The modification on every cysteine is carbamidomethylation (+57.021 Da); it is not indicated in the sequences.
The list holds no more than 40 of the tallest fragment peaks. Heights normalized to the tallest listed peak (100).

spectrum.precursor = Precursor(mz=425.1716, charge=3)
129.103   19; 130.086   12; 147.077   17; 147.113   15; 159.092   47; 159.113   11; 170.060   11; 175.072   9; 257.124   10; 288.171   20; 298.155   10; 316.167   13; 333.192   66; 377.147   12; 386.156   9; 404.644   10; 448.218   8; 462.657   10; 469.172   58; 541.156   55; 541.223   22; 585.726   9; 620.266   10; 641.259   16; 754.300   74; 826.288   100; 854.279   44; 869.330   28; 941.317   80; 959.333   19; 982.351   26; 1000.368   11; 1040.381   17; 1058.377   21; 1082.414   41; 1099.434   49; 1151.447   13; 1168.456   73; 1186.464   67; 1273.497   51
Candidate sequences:
  SSVNDIGDDWK plus a calcium ion in place of two protons (+37.947 Da), site not determined | 0.90
From protein: Avidin (AVD, P02701)
Protein positions: 125-135
Species: Gallus gallus
Neutral mass: 1272.493 Da
Annotation: b8 at 826.288, b9 at 941.317, y10-H2O at 1168.456, y10 at 1186.464, y2 at 333.192, precursor at 1273.497, y9 at 1099.434, immonium W at 159.092, y9-NH3 at 1082.414, y8-H2O at 982.351, y9-H2O(2+) at 541.223, y1-H2O at 129.103, a2 at 147.077, y1 at 147.113, y2-NH3 at 316.167, y1-NH3 at 130.086, y6-H2O(2+) at 377.147, y8 at 1000.368, y6(2+) at 386.156, b2 at 175.072, y3 at 448.218

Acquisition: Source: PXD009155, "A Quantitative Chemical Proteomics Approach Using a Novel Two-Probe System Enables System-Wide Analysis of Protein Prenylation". The study covers Homo sapiens and Mus musculus. The protease used was trypsin. The mass spectrometer was Q Exactive.